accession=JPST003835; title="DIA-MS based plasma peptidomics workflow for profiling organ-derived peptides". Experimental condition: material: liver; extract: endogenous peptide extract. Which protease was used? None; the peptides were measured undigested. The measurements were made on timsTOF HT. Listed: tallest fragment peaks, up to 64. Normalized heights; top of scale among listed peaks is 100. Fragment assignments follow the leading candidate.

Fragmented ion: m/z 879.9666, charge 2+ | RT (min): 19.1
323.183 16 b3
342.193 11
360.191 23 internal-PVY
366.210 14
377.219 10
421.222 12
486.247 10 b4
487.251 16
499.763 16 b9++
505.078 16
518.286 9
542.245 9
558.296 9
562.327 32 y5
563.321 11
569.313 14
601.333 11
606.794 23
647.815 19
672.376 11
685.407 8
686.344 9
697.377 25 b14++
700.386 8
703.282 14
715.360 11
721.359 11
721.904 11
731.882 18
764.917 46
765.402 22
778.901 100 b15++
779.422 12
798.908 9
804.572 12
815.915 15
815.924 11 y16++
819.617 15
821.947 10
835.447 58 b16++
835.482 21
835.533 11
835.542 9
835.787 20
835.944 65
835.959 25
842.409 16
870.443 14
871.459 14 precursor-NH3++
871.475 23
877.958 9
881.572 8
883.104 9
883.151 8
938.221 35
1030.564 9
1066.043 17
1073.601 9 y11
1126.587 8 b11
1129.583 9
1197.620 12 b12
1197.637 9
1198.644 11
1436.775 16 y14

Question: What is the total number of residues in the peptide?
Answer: Residues: 17.

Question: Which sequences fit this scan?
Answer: KGHYAERVGAGAPVYLA
Confidence: confident

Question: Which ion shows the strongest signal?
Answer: m/z 778.901 is due to b15++, that is, the first 15 residues (KGHYAERVGAGAPVY), charge 2+.

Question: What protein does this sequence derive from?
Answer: Histone H2AX (H2ax, P27661), residues 37 to 53.

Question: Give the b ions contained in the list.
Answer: b3, b4, b9, b11, b12, b14, b15 and b16.